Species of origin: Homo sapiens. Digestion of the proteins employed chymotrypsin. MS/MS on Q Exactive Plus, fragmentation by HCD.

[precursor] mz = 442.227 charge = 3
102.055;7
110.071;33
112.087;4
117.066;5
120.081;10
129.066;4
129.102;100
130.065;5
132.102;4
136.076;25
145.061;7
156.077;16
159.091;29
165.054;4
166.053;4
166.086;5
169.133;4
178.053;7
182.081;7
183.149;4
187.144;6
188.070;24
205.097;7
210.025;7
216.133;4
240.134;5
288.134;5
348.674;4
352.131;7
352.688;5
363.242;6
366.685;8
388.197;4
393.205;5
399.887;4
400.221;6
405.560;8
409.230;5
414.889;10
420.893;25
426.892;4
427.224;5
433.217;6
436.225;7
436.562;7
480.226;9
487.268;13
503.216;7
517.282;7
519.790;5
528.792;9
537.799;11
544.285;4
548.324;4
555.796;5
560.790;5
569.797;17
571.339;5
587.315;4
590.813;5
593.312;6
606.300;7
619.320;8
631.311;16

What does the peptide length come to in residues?
11 residues in total.

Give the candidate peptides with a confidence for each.
SGSRDKTIKM[+15.9949]W [almost certain, 99%]

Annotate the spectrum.
112.09,immonium R-NH3
117.07,a2+
145.06,b2+
159.09,immonium W
205.10,y1+
288.13,y2-CH4SO+
352.13,y2+
366.69,b7++
388.20,b4+
420.89,precursor-CH4SO+++
436.23,precursor-H2O+++
436.56,precursor-H2O+++ isotope
480.23,y3+
487.27,b9++
503.22,b5+
560.79,b10++
590.81,y9++
593.31,y4+
619.32,y10++
631.31,b6+

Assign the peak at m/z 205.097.
m/z 205.097: y1+, the last residue (W), charge 1+.